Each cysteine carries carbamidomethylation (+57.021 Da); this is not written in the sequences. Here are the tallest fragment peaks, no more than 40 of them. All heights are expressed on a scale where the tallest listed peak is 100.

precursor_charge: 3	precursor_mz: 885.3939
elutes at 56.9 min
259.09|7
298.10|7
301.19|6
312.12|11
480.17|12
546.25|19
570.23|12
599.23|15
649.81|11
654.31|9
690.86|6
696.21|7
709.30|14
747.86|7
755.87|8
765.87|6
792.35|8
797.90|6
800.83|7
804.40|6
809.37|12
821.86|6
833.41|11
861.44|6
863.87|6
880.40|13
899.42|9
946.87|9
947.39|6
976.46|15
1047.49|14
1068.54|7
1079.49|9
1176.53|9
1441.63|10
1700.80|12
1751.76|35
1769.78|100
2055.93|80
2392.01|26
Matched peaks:
804.40: y7
861.44: y8
976.46: y9
1047.49: y10
1176.53: y11
1700.80: y17
2055.93: y20
312.12: b3
599.23: b6
480.17: b5-H2O
Candidate peptides:
  (pyro)-QAEEGTPEEPAADVAEADGEQGTLEK (0.90)
Chemical formula: C109H168N28O49; Calculated monoisotopic mass: 2653.1515 Da; Intensity explained: 31%; Cleavages seen: 8 of 25; Observed mass: 2653.160 Da; Residues the ladder does not order: Q1-E3, E4-T6, P7-E9, P10-A15, E20-K26

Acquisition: The protease used was trypsin. The instrument in this experiment was timsTOF Pro.